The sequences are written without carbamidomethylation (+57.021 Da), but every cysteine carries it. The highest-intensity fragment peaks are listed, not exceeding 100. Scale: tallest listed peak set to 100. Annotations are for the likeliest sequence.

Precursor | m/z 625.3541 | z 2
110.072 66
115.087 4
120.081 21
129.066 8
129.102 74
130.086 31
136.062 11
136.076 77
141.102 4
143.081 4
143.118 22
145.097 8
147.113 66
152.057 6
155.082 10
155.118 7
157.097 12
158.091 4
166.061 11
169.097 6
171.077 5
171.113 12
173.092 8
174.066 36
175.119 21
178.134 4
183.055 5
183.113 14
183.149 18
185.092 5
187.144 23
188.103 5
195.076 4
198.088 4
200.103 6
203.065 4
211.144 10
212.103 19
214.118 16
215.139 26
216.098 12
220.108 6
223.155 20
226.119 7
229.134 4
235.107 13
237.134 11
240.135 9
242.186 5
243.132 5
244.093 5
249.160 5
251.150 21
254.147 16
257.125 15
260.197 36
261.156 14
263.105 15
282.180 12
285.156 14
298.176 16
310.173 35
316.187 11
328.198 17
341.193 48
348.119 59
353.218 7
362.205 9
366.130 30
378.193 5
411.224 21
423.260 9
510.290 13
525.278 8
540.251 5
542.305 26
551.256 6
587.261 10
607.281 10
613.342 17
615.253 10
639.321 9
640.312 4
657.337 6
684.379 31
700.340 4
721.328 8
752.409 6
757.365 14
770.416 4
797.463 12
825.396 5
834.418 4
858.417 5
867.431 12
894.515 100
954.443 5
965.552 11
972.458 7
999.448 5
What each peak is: 175.119 (y(1) +R), 542.305 (y(5)), 613.342 (y(6) +A), 684.379 (y(7) +A), 797.463 (y(8) +L), 894.515 (y(9) +P), 965.552 (y(10) +A), 157.097 (b(2) +GV), 214.118 (b(3) +G), 285.156 (b(4) +A), 158.091 (y(1)-NH3), 525.278 (y(5)-NH3), 510.290 (y(11)-NH3++), 129.102 (a(2)), 200.103 (GAA internal), 240.135 (AAP internal), 282.180 (APL internal), 353.218 (AAPL internal)
Interpretation: GVGAAPLAAPAQAR
How sure: 0.99
Calculated mass: 1248.6939 Da; Bond coverage: 9 of 13; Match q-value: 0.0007

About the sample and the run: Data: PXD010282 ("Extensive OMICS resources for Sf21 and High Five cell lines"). The study covers Spodoptera frugiperda and Trichoplusia ni. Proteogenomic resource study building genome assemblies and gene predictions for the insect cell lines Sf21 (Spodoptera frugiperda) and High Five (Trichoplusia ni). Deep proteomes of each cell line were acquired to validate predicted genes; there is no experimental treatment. Experimental condition: strain: Sf21; material: cells; extract: tryptic peptides, high pH reversed-phase prefractionated; method: MaxQuant Andromeda peak list, HCD FTMS. Enzyme: trypsin. Fragments with a clear isotope pattern were recalculated as singly charged ions.